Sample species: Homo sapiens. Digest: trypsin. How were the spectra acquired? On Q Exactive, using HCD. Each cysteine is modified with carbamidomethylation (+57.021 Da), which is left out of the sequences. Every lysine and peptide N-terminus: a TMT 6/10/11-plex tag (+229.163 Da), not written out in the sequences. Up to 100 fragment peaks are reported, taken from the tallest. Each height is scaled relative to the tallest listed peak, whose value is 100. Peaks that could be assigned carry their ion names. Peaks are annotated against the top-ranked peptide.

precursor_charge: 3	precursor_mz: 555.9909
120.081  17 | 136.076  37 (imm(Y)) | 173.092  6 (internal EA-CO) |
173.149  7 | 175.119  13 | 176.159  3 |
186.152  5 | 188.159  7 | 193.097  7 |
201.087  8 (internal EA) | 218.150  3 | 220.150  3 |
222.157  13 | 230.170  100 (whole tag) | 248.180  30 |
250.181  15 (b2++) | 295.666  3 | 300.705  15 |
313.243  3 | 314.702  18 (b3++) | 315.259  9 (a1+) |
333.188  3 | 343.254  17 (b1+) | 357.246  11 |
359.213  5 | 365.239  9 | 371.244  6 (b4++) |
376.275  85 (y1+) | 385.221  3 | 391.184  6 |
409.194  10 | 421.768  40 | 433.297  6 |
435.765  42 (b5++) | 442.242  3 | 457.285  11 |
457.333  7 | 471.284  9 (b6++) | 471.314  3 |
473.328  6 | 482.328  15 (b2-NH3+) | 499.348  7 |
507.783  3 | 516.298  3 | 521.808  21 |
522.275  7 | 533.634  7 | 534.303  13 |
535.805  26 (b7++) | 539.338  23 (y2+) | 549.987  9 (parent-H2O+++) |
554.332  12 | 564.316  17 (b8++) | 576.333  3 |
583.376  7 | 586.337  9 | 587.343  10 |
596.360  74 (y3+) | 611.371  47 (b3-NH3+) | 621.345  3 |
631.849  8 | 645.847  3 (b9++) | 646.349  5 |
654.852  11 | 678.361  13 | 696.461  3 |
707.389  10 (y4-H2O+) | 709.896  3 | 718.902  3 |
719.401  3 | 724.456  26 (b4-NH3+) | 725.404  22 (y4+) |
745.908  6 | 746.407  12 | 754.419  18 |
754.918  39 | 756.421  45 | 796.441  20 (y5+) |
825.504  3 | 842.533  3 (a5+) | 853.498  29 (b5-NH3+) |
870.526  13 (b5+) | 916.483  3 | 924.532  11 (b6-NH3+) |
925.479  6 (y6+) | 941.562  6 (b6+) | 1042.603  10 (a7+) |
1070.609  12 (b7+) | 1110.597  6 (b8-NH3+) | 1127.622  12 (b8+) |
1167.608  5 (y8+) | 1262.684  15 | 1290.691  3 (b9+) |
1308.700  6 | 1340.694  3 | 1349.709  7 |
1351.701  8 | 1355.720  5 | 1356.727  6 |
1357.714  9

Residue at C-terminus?
K = lysine.

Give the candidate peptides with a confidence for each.
1) LRELEAEGYK (0.99)

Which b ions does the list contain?
b1, b2, b3, b4, b5, b6, b7, b8 and b9.

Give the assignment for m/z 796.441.
At m/z 796.441: y5+, corresponding to the last 5 residues (AEGYK), charge 1+.

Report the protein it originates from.
Bifunctional polynucleotide phosphatase/kinase (PNKP, Q96T60), residues 203 to 212.